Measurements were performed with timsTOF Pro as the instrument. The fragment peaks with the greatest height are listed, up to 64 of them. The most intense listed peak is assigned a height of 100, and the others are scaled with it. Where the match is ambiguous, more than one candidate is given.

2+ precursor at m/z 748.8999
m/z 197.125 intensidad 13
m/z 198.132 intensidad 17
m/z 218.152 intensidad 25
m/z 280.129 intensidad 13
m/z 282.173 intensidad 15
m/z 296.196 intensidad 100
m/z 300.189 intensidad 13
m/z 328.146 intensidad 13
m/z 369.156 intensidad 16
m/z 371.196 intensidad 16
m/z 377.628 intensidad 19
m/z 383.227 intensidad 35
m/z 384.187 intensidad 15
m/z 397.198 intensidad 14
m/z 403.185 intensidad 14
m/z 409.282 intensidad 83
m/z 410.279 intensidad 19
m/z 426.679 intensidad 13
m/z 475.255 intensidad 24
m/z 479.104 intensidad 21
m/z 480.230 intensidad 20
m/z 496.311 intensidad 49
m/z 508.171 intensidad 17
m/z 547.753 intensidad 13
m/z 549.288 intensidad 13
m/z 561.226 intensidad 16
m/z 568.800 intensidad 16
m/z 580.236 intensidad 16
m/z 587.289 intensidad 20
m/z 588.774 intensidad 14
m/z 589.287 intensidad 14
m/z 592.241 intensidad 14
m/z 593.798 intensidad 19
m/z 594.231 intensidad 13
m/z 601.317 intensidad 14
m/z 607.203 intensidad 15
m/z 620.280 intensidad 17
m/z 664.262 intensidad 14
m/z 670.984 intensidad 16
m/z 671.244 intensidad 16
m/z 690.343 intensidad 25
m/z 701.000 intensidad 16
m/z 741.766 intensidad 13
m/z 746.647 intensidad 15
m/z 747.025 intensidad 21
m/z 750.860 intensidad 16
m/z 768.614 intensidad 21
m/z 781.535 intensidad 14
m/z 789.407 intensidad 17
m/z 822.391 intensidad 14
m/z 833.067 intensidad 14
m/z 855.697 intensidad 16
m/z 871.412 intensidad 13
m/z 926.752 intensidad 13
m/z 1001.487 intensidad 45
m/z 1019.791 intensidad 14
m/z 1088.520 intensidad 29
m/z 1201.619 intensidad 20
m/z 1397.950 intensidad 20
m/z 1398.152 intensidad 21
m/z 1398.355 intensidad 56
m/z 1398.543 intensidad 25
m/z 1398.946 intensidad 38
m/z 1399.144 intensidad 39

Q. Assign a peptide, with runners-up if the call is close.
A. PVVISPDVTNEQAK
Match confidence: 0.99
Competing matches: -

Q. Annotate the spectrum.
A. 197.125 (b(2)), 218.152 (y(2)), 296.196 (b(3)), 300.189 (int. VIS), 409.282 (b(4)), 475.255 (y(4)), 496.311 (b(5)), 589.287 (y(5)), 601.317 (y(11) 2+), 690.343 (y(6)), 789.407 (y(7)), 1001.487 (y(9)), 1088.520 (y(10)), 1201.619 (y(11))

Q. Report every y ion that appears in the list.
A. y2, y4, y5, y6, y7, y9, y10 and y11.